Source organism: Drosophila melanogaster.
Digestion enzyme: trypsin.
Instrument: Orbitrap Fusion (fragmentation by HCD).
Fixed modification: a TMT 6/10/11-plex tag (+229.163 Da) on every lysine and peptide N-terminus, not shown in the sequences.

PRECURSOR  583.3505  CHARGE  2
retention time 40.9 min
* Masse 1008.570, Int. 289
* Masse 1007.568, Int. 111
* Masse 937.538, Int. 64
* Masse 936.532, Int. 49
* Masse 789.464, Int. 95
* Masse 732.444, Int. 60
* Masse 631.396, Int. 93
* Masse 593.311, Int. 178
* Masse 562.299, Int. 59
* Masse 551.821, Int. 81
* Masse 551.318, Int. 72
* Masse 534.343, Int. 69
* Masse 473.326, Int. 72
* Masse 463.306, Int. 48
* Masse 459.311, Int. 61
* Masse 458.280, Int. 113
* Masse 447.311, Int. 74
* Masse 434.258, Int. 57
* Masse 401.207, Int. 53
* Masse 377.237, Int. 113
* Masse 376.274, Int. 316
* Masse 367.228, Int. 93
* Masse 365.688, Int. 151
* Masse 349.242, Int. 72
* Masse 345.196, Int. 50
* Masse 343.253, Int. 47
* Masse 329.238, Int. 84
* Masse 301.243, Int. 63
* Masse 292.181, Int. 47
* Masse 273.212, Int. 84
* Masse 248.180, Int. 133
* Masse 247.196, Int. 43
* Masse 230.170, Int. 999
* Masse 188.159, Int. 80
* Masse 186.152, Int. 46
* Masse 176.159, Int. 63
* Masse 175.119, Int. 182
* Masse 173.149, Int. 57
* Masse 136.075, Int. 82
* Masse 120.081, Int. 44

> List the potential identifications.
1) FGPTSAK 98%

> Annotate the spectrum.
[(376.274, "y1"), (447.311, "y2"), (534.343, "y3"), (732.444, "y5"), (789.464, "y6"), (377.237, "b1"), (434.258, "b2"), (349.242, "a1"), (120.081, "Imm-F"), (230.170, "whole tag")]

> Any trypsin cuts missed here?
Missed cleavages: none.

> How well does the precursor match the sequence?
Calculation gives m/z 583.3527, hence an error of -3.8 ppm.